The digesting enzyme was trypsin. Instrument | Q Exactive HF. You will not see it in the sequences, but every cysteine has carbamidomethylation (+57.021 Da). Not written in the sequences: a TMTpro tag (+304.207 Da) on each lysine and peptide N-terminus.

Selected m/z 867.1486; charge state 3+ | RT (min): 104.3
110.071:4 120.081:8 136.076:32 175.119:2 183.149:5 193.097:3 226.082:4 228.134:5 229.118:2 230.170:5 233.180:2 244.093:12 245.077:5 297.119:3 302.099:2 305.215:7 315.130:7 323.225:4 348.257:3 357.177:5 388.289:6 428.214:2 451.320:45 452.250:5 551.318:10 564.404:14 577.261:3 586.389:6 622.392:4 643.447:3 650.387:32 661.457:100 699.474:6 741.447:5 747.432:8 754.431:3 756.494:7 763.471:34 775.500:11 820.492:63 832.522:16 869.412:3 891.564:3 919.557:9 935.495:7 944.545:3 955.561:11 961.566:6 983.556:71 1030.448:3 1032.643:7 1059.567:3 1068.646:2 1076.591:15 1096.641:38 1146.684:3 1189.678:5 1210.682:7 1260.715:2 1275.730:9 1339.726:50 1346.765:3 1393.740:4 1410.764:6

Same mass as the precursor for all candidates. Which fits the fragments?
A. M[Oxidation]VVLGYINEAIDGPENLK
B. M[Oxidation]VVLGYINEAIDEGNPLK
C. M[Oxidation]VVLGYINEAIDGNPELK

Choice B (M[Oxidation]VVLGYINEAIDEGNPLK). b and y ions matched: 16 for A, 19 for B and 16 for C.

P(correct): 99%
Annotation: y1 +K = 451.320; y2 +L = 564.404; y3 +P = 661.457; y4 +N = 775.500; y5 +G = 832.522; y6 +E = 961.566; y7 +D = 1076.591; y8 +I = 1189.678; y9 +A = 1260.715; b1 +M[Oxidation] = 452.250; b2 +V = 551.318; b3 +V = 650.387; b4 +L = 763.471; b5 +G = 820.492; b6 +Y = 983.556; b7 +I = 1096.641; b8 +N = 1210.682; b9 +E = 1339.726; b10 +A = 1410.764; y3-H2O = 643.447; y6-NH3 = 944.545; y7-NH3 = 1059.567; b3-CH4SO = 586.389; b4-CH4SO = 699.474; b5-CH4SO = 756.494; b6-CH4SO = 919.557; b7-CH4SO = 1032.643; b8-CH4SO = 1146.684; b9-CH4SO = 1275.730; b10-CH4SO = 1346.765; b10-NH3 = 1393.740; a3 = 622.392; a6 = 955.561; a7 = 1068.646; NE-H2O internal = 226.082; IN internal = 228.134; ID internal = 229.118; NE internal = 244.093; DE internal = 245.077; NEA-H2O internal = 297.119; DEG internal = 302.099; NEA internal = 315.130; INE internal = 357.177; INEA internal = 428.214; immonium Y = 136.076; tag ion = 305.215